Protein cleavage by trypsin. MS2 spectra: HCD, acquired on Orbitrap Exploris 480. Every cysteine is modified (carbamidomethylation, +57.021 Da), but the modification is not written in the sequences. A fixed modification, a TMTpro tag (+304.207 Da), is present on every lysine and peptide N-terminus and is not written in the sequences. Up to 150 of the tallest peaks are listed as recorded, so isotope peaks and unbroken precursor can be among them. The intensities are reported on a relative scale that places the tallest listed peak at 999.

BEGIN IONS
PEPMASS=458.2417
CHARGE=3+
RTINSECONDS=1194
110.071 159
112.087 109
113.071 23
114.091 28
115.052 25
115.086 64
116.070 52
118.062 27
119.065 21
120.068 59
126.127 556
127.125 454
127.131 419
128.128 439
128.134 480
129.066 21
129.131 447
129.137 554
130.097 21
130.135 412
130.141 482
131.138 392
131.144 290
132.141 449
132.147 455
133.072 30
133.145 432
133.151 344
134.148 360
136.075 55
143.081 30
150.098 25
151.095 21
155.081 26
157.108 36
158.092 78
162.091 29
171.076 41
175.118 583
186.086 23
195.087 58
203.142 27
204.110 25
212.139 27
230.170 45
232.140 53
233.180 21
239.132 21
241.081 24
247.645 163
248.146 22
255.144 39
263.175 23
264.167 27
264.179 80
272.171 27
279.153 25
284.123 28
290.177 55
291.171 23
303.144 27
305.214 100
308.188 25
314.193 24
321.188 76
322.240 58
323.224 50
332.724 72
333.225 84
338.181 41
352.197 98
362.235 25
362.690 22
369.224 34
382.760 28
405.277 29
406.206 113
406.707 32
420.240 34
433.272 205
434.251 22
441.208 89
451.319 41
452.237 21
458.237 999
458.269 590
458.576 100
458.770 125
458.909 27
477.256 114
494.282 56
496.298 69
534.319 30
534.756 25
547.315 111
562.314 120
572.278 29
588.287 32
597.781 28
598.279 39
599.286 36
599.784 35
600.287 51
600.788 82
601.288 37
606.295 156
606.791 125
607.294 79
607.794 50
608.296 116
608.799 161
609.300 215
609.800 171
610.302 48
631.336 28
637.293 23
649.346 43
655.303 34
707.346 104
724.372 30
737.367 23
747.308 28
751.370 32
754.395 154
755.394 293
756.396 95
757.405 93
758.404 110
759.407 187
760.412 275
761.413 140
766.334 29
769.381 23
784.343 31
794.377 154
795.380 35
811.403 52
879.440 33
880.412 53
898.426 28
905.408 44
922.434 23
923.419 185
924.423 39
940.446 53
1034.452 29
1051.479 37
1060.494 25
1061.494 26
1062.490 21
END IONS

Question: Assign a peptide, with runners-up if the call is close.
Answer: QESTEYRR, probability 99%

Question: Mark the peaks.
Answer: immonium R-NH3 (112.087); tag reporter (126.127); tag reporter (127.125); tag reporter (127.131); tag reporter (128.128); tag reporter (128.134); tag reporter (129.131); tag reporter (129.137); tag reporter (130.135); tag reporter (130.141); tag reporter (131.138); tag reporter (131.144); tag reporter (132.141); tag reporter (132.147); tag reporter (133.145); tag reporter (133.151); tag reporter (134.148); immonium Y (136.075); y1-H2O (157.108); y1-NH3 (158.092); y1 (175.118); y3-NH3++ (239.132); y3++ (247.645); y3++ isotope (248.146); whole tag (305.214); y2-NH3 (314.193); y5++ (362.690); a1 (405.277); y6++ (406.206); y6++ isotope (406.707); b1 (433.272); parent-H2O+++ (452.237); y3-NH3 (477.256); y3 (494.282); a2 (534.319); b2 (562.314); y4-NH3 (606.295); y4-NH3 isotope (607.294); b3-H2O (631.336); b3 (649.346); y5-NH3 (707.346); y5 (724.372); y6-NH3 (794.377); y6-NH3 isotope (795.380); y6 (811.403); b5 (879.440); y7-H2O (922.434); y7-NH3 (923.419); y7-NH3 isotope (924.423); y7 (940.446)

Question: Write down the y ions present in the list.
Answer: y1, y3, y5, y6 and y7.